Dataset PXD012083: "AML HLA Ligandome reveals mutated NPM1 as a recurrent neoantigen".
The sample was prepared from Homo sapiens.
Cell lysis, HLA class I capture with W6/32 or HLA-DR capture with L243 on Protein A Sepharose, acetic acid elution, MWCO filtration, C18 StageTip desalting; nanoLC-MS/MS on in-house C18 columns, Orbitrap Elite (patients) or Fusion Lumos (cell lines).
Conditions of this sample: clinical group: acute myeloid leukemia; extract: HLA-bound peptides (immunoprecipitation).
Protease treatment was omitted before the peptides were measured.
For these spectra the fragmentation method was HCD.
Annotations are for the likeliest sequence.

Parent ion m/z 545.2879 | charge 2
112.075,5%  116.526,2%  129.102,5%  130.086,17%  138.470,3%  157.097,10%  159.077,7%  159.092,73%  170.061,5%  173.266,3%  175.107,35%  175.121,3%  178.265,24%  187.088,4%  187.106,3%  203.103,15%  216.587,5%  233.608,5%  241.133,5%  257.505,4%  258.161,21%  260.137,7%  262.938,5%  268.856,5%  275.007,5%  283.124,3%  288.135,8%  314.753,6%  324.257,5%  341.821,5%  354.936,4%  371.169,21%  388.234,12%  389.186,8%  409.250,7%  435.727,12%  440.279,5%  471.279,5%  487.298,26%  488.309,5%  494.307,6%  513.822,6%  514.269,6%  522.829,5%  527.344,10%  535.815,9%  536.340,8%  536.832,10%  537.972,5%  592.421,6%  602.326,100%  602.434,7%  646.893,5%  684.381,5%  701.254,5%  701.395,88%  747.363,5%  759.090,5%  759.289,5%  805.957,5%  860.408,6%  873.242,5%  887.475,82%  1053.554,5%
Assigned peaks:
| m/z | ion |
|---|---|
| 159.09 | immonium W |
| 175.11 | a2 |
| 175.12 | y1 |
| 203.10 | b2 |
| 260.14 | int(TW-28) |
| 288.14 | int(TW) |
| 371.17 | b3-18 |
| 388.23 | y3 |
| 389.19 | b3 |
| 435.73 | y7-17^2 |
| 487.30 | y4 |
| 602.33 | y5 |
| 701.40 | y6 |
| 887.48 | y7 |
Proposed peptide: TTWVDVVNR
Certainty: confident
Modified residues: none
Formula: C48H76N14O15
Calculated mass: 1088.5615 Da
Mass error: -0.2 ppm
Cleavages seen: 6 of 8
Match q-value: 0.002
From protein: PDZ domain-containing protein 7 (PDZD7, Q9H5P4)
Measured neutral mass: 1088.561 Da
Residues the ladder does not order: V7-N8